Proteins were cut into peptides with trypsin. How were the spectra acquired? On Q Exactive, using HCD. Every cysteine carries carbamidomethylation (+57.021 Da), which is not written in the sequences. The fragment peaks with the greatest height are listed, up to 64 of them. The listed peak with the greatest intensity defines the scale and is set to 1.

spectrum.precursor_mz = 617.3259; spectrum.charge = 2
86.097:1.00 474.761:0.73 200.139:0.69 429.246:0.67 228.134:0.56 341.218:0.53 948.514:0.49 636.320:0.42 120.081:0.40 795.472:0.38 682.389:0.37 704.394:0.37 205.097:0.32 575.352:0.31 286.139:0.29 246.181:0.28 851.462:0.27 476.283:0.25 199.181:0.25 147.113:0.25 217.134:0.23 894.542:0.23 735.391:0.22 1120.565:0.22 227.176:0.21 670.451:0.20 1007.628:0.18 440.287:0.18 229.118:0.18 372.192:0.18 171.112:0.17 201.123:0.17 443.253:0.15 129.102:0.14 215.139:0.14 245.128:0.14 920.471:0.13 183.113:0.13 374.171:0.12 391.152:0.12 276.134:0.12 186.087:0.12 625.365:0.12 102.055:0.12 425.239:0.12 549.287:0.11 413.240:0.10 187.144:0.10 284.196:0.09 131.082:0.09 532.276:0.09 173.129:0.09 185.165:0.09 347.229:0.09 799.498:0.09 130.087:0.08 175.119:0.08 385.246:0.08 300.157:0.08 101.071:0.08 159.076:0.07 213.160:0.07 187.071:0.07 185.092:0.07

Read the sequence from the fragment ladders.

The precursor at m/z 617.3259, charge 2+, has a neutral mass of 1232.637 Da.

y series, C-terminal end first, starting from the mass of water plus a proton (19.018):
y1 175.119: +156.101 = R
y ion 476.283: +301.164 = a gap of unknown composition
y ion 575.352: +99.069 = V
y ion 704.394: +129.042 = E
y ion 851.462: +147.068 = F
y ion 948.514: +97.052 = P
y ion 1120.565: +172.051 = maybe D + G; order not shown
Between the last y ion and the whole peptide (MH+): 113.08 = L/I

b series from the N-terminal end, starting value H+ (1.007):
b2 171.112: +170.105 = maybe A + V, or G + L/I; order not shown
b3 286.139: +115.027 = D

From b 171.112, y 1120.565 and the neutral mass: 57.03 = G

Result: LGDPFEV<301.164>R, incomplete where a mass is shown. Leu and Ile weigh the same, so both are written L.

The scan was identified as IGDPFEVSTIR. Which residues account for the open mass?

Gap 301.164 -> STI (301.164)
The peptide's calculated mass is 1232.640 Da.

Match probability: 99%
Marked peaks:
86.097,L/I immonium
474.761,y(8)++
948.514,y(8)+
120.081,F immonium
704.394,y(6)+
575.352,y(5)+
286.139,b(3)+
851.462,y(7)+
476.283,y(4)+
1120.565,y(10)+
171.112,b(2)+
374.171,int PFE
102.055,E immonium
532.276,y(9)++
175.119,y(1)+